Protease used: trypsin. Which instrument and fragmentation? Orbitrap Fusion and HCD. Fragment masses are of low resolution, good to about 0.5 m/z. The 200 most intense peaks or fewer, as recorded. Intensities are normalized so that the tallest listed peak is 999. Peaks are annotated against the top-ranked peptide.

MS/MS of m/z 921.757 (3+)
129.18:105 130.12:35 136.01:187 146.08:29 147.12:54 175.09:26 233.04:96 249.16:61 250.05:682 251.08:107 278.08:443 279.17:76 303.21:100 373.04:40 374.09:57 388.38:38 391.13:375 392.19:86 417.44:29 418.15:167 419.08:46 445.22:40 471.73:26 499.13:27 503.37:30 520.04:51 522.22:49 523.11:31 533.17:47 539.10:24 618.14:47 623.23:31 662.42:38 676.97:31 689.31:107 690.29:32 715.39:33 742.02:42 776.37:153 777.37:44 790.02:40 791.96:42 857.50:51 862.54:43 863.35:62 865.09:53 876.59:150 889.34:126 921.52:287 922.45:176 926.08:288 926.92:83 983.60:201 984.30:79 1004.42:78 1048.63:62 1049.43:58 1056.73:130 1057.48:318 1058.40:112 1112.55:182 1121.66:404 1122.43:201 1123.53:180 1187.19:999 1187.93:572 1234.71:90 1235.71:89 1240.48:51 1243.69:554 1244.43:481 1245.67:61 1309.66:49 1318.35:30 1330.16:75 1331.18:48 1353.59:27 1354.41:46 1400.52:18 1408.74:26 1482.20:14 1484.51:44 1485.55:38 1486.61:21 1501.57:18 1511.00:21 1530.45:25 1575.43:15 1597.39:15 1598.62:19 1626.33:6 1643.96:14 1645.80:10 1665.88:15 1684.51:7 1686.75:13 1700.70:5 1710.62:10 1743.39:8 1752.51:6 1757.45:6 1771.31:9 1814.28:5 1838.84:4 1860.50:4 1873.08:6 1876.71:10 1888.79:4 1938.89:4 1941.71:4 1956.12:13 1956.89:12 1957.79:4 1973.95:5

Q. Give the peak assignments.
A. 147.12 y1 +K | 303.21 y2 +R | 418.15 y3 +D | 533.17 y4 +D | 689.31 y6 +GV | 776.37 y7 +S | 889.34 y8 +L | 445.22 y8 2+ | 1004.42 y9 +D | 876.59 y15 2+ | 926.08 y16 2+ +V | 983.60 y17 2+ +D | 1056.73 y18 2+ +F | 1121.66 y19 2+ +E | 1187.19 y20 2+ +M | 1243.69 y21 2+ +I | 278.08 b2 +NY | 391.13 b3 +I | 522.22 b4 +M | 129.18 y1-H2O | 1112.55 y19-H2O 2+ | 1234.71 y21-H2O 2+ | 373.04 b3-H2O | 374.09 b3-NH3 | 250.05 a2 | 136.01 imm. Y | 392.19 b3 M+1 | 419.08 y3 M+1 | 690.29 y6 M+1 | 777.37 y7 M+1

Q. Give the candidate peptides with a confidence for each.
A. NYIMEFDVGREFEEDLSGVDDRK, 99%

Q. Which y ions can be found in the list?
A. y1, y2, y3, y4, y6, y7, y8, y9, y15, y16, y17, y18, y19, y20 and y21.

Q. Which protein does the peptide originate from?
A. Cytosolic fatty-acid binding proteins domain-containing protein (XELAEV_18027898mg, A0A974CYF3), residues 90 to 112 (other genes whose proteins hold it: 1).

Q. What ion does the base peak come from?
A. The peak at m/z 1187.19 is assigned to y20 2+, which represents the last 20 residues (MEFDVGREFEEDLSGVDDRK), charge 2+.

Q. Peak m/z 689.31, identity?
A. The m/z 689.31 peak is y6, meaning the last 6 residues (GVDDRK), charge 1+.